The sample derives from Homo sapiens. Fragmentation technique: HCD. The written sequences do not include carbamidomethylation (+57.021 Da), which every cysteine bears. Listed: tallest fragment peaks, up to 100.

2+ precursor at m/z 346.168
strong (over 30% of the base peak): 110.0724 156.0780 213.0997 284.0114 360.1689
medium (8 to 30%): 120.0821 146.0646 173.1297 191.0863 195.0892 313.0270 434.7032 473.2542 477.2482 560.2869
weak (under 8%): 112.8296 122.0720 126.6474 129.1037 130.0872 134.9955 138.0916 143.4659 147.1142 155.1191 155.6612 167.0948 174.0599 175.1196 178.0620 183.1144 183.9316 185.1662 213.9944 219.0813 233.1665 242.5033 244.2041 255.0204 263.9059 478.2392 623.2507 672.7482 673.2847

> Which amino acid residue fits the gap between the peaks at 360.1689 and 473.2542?
Gap: 113.0853 | Match: leucine or isoleucine (L/I) | Residue mass: 113.0841

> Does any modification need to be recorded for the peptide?
No modifications to list.

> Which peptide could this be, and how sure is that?
MSIFGH, probability 0.98

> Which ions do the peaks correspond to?
156.0780: y1, 213.0997: y2, 360.1689: y3, 110.0724: imm(H), 191.0863: a2, 560.2869: y5, 195.0892: y2-18, 473.2542: y4, 120.0821: imm(F), 219.0813: b2